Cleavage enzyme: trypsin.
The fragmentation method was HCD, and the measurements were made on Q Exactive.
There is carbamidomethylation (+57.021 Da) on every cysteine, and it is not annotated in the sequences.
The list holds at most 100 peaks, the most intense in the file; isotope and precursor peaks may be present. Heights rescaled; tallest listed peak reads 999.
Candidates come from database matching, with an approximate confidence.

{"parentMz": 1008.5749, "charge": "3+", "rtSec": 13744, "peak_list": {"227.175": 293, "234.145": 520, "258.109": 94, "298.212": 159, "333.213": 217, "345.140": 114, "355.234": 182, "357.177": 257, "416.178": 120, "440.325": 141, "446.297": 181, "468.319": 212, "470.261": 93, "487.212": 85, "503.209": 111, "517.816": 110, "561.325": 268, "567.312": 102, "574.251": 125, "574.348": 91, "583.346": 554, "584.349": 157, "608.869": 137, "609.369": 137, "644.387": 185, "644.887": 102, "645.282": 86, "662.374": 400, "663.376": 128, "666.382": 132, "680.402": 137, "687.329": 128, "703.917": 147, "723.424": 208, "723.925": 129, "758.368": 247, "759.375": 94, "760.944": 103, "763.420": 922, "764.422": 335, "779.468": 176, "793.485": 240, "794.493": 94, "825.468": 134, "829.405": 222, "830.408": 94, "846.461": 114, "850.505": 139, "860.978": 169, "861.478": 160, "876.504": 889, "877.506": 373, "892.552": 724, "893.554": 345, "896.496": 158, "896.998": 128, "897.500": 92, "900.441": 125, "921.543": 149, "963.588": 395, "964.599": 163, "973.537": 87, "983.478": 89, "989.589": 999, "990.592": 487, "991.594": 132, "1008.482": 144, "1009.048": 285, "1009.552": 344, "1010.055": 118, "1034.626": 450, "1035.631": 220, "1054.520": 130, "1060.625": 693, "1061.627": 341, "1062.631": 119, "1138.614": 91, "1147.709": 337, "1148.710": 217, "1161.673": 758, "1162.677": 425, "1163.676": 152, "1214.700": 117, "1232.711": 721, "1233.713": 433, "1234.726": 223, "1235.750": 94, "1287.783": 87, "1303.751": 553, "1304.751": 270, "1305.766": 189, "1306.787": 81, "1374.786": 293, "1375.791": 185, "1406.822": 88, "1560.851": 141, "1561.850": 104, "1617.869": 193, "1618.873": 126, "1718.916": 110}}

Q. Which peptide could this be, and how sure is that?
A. LLAGLDPLVAALSATGGEAAATAILTTDLVSK
Estimated confidence: highly likely, 90%

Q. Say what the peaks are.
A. 989.589 (y9); 763.420 (y7); 876.504 (y8); 1161.673 (y11); 892.552 (b9); 1232.711 (y12); 1060.625 (y10); 583.346 (b6); 1303.751 (y13); 234.145 (y2); 990.592 (y9 isotope); 1034.626 (b11); 1233.713 (y12 isotope); 1162.677 (y11 isotope); 662.374 (y6); 963.588 (b10); 877.506 (y8 isotope); 893.554 (b9 isotope); 1061.627 (y10 isotope); 1147.709 (b12); 764.422 (y7 isotope); 227.175 (b2); 1374.786 (y14); 1304.751 (y13 isotope); 561.325 (y5); 357.177 (int AGLD); 793.485 (b8); 1234.726 (y12 2nd isotope); 1035.631 (b11 isotope); 333.213 (y3); 1148.710 (b12 isotope); 468.319 (b5); 1617.869 (y17); 1375.791 (y14 isotope); 355.234 (b4); 446.297 (y4); 964.599 (b10 isotope); 298.212 (b3); 584.349 (b6 isotope); 1163.676 (y11 2nd isotope); 1560.851 (y16); 440.325 (a5); 680.402 (b7); 991.594 (y9 2nd isotope); 663.376 (y6 isotope); 1618.873 (y17 isotope); 1062.631 (y10 2nd isotope); 1214.700 (y12-H2O); 345.140 (int TGGE); 1718.916 (y18); 1561.850 (y16 isotope); 258.109 (int GEA); 794.493 (b8 isotope); 1406.822 (b15)

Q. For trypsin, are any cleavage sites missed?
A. No, none.

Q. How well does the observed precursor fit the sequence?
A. +7.5 ppm, based on a calculated m/z of 1008.5673.

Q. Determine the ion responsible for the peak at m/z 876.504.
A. What appears at m/z 876.504 is y8, namely the last 8 residues (LTTDLVSK), charge 1+.

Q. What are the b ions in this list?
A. b2, b3, b4, b5, b6, b7, b8, b9, b10, b11, b12 and b15.